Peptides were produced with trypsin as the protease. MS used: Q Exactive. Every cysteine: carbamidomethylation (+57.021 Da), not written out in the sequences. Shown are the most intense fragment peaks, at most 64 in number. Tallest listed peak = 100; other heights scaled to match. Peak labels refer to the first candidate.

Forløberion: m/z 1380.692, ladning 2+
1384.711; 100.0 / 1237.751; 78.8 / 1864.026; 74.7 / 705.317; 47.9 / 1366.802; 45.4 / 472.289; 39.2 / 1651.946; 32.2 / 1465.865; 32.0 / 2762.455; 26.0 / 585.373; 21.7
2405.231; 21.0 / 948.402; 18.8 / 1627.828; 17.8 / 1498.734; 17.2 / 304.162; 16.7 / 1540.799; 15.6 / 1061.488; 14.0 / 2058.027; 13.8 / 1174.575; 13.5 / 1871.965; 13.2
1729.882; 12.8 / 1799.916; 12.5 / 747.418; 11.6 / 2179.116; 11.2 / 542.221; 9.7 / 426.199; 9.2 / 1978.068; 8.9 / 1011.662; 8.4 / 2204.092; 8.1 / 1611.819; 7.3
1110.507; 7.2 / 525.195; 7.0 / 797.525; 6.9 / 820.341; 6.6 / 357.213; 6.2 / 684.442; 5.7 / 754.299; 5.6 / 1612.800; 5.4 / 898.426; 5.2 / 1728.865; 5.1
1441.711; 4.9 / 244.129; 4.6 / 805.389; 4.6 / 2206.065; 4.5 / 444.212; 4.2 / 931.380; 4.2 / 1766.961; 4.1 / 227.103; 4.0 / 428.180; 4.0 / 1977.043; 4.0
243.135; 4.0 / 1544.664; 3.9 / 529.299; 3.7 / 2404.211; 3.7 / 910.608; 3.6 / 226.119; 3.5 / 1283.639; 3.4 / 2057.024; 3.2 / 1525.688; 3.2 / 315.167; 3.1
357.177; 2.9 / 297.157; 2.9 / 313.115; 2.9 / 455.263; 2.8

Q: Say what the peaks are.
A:
226.119 int(AAT-H2O)
243.135 b2
244.129 int(AAT)
297.157 int(NSI-H2O)
304.162 y2
315.167 int(NSI)
357.177 b3
426.199 b4-H2O
444.212 b4
705.317 y6
820.341 y7
931.380 y8-NH3
948.402 y8
1061.488 y9
1174.575 y10
1384.711 y12
1540.799 y14
1627.828 y15
1728.865 y16
1799.916 y17
2057.024 y20
2204.092 y21
2404.211 y23

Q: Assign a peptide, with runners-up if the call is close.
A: LENSIFGEAATSGVPILIQDGTQDER
Est. probability: 99%

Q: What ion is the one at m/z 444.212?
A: The identity of the m/z 444.212 peak is b4: the first 4 residues (LENS), charge 1+.

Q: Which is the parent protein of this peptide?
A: SpoIIE family protein phosphatase (FUT82_07455, A0A0B7GYD6, Treponema phagedenis), residues 212 to 237.